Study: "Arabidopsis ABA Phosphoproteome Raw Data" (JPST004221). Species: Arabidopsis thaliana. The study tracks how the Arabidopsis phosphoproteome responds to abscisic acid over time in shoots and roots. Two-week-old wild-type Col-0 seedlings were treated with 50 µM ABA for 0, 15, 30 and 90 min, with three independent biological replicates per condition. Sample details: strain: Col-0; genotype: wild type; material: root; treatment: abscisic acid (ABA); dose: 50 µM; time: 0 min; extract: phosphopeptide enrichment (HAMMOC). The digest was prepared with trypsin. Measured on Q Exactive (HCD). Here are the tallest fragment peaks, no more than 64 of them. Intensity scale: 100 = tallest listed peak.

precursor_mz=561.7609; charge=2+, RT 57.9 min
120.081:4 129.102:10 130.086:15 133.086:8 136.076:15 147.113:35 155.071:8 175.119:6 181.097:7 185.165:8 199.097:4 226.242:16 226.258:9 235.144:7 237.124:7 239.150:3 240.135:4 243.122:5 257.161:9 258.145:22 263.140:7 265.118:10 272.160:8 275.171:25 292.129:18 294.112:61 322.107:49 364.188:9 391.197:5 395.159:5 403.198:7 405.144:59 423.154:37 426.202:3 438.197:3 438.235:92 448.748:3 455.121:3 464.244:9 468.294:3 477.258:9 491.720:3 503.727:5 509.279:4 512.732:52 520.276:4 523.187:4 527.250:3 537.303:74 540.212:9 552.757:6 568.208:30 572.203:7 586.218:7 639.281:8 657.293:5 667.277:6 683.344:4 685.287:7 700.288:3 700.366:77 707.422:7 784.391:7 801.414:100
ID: C(triox)GLTYVYQK (confidence 0.80)
Fragment ions: y1-H2O = 129.10, y1-NH3 = 130.09, imm. Y = 136.08, y1 = 147.11, internal YV-CO = 235.14, internal TY-CO = 237.12, y2-H2O = 257.16, y2-NH3 = 258.15, internal YV = 263.14, internal TY = 265.12, internal GLT = 272.16, y2 = 275.17, internal YQ = 292.13, a3 = 294.11, b3 = 322.11, internal TYV = 364.19, internal VYQ = 391.20, a4 = 395.16, b4-H2O = 405.14, b4 = 423.15, internal YVY = 426.20, y3 = 438.24, y7-H2O++ = 448.75, y8-H2O++ = 477.26, y4-NH3 = 520.28, internal TYVY = 527.25, y4 = 537.30, precursor-H2O++ = 552.76, b5-H2O = 568.21, b5 = 586.22, a6 = 657.29, b6-H2O = 667.28, y5-NH3 = 683.34, b6 = 685.29, y5 = 700.37, y6-NH3 = 784.39, y6 = 801.41